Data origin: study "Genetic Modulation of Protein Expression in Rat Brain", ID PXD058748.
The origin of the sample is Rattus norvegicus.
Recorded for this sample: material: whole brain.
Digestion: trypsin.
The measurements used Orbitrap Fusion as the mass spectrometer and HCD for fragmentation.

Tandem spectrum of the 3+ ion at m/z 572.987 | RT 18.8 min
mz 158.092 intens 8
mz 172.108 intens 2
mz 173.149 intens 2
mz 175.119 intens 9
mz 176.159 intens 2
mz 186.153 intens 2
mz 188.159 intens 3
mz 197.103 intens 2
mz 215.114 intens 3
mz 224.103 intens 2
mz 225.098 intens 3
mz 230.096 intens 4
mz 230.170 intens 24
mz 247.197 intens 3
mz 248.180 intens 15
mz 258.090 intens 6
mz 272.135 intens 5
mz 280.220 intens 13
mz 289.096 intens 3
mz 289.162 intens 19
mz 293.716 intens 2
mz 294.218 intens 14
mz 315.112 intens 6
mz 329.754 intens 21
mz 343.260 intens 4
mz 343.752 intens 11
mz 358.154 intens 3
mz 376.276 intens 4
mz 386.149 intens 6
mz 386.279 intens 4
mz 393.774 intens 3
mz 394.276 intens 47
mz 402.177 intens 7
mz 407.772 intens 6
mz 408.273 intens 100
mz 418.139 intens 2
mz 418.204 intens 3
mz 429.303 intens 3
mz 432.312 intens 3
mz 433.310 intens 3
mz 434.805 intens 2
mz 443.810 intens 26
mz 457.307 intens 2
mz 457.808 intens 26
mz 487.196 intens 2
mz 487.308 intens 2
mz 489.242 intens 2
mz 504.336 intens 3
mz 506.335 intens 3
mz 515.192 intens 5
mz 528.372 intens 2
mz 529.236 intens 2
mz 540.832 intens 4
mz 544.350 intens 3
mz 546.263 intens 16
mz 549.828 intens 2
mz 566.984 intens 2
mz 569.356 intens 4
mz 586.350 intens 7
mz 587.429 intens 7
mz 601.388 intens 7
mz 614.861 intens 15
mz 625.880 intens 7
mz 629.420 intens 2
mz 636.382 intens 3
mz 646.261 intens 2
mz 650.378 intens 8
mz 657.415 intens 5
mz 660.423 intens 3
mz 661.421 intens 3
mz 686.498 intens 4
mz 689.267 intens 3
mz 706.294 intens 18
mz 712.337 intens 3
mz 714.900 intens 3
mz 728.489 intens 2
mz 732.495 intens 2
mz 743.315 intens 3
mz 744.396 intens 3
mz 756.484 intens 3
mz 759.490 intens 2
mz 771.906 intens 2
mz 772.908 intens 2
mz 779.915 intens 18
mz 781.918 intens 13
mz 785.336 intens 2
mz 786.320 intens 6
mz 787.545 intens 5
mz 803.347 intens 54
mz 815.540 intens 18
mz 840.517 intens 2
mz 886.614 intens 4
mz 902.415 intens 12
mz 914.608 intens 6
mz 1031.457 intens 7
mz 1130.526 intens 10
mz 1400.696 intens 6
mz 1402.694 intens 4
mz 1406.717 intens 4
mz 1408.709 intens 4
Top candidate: [TMT6plex]-K[TMT6plex]VEVPC[Carbamidomethyl]GAEGGR (secure)
PTMs: a TMT 6/10/11-plex tag on the N-terminus, a TMT 6/10/11-plex tag on K1 and carbamidomethylation on C6
Monoisotopic mass: 1715.9394 Da
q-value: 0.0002
Precursor neutral mass: 1715.939 Da
Order not fixed by the main ion series: none
Peak labels: 408.273 is b(3)++, 803.347 is y(8), 457.808 is b(4)++, 230.170 is cleaved tag, 289.162 is y(3), 815.540 is b(3), 706.294 is y(7), 546.263 is y(6), 614.861 is b(7)++, 294.218 is b(1)++, 902.415 is y(9), 343.752 is b(2)++, 1130.526 is y(11), 175.119 is y(1), 650.378 is b(8)++, 158.092 is y(1)-NH3, 586.350 is b(6)++, 587.429 is b(1), 402.177 is y(8)++, 1031.457 is y(10), 786.320 is y(8)-NH3, 914.608 is b(4), 315.112 is int(PC[Carbamidomethyl]G), 258.090 is int(PC[Carbamidomethyl]), 386.149 is int(PC[Carbamidomethyl]GA), 787.545 is a(3), 515.192 is int(PC[Carbamidomethyl]GAE), 272.135 is y(3)-NH3, 230.096 is int(PC[Carbamidomethyl]-CO), 686.498 is b(2), 886.614 is a(4), 714.900 is b(9)++, 506.335 is b(5)++, 689.267 is y(7)-NH3, 289.096 is int(C[Carbamidomethyl]GA), 418.204 is y(4), 215.114 is y(2)-NH3, 489.242 is y(5), 418.139 is int(C[Carbamidomethyl]GAE), 529.236 is y(6)-NH3, 566.984 is p-H2O+++, 785.336 is y(8)-H2O